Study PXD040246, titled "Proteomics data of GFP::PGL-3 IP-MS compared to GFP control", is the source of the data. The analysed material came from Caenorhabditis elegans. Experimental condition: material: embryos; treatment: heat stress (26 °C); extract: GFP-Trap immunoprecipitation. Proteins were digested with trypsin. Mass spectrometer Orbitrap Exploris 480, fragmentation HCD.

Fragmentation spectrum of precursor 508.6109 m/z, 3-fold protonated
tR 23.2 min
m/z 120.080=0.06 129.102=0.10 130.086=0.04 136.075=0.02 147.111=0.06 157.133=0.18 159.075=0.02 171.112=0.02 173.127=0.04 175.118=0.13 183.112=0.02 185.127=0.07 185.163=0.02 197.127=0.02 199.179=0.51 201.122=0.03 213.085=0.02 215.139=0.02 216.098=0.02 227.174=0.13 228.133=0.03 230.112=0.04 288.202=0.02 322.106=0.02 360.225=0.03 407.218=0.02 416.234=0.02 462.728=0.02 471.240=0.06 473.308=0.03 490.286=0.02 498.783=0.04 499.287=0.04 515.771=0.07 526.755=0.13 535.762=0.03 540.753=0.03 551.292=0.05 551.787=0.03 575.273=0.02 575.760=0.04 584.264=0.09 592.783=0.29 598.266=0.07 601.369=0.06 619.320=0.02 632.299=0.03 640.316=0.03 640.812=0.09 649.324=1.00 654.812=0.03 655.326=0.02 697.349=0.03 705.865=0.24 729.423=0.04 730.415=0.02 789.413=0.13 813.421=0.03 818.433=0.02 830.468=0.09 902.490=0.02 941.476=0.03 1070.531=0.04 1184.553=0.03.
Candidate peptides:
  IILNEQH(cam)ETTIR, 0.35
  IILNEQHE(cam)TTIR, 0.35
Same sequence; the site is what is uncertain.
Precursor neutral mass: 1522.811 Da
Fragment assignments (first sequence):
649.324  y10++
199.179  a2
592.783  y9++
705.865  y11++
227.174  b2
175.118  y1
526.755  y8-H2O++
640.812  y10-NH3++
584.264  y9-NH3++
471.240  y7++
697.349  y11-NH3++
640.316  y10-H2O++
941.476  y7
228.133  int(LN)
535.762  y8++
813.421  y6
1184.553  y9
288.202  y2
197.127  int(TI-H2O)
462.728  y7-NH3++
215.139  int(TI)